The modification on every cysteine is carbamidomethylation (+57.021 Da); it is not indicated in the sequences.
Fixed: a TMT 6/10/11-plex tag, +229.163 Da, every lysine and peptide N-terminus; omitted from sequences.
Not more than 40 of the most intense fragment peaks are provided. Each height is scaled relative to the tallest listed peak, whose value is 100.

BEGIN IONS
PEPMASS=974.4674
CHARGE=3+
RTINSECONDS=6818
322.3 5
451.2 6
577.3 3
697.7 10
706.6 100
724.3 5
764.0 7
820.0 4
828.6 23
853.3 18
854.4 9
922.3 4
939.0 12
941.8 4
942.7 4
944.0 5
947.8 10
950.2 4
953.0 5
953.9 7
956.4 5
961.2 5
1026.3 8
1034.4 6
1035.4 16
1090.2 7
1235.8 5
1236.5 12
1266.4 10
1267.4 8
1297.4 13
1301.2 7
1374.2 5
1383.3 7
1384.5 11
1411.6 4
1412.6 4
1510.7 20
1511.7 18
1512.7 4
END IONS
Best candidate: VTFFEPGSGDEN[Deamidated]GTSNKEDEFR
Confidence: 0.98
Mods: deamidation on N12; Share of listed intensity explained: 69%; Bonds covered: 10 of 21; Protein: Double-stranded RNA-binding protein Staufen homolog 1 (STAU1, O95793); Protein's organism: Homo sapiens; Order taken from the database: T2-F3, P6-D10, G13-D19
Ion assignments:
  322.3 y2
  451.2 y3
  577.3 b3
  706.6 y10^2
  724.3 b4
  764.0 y11^2
  828.6 y12^2
  853.3 b5
  854.4 b5 13C
  1034.4 y6-18
  1035.4 y17^2 or y6-17
  1236.5 y8-17 or b19^2
  1266.4 b10
  1267.4 b10 13C
  1297.4 y21^2
  1374.2 b21^2
  1411.6 y10
  1412.6 y10 13C
  1510.7 b12
  1511.7 b12 13C

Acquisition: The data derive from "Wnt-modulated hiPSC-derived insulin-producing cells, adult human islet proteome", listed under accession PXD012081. Organism of origin: Homo sapiens. Recorded for this sample: run type: fraction series; material: hiPSC-derived pancreatic endocrine cells and adult pancreatic islets (mixed in TMT pool); extract: basic pH reversed-phase peptide fraction. Digestion: trypsin. The mass spectrometer used was Orbitrap Fusion, with CID as the fragmentation method. Fragments were measured at unit resolution, so match them within 0.5 m/z.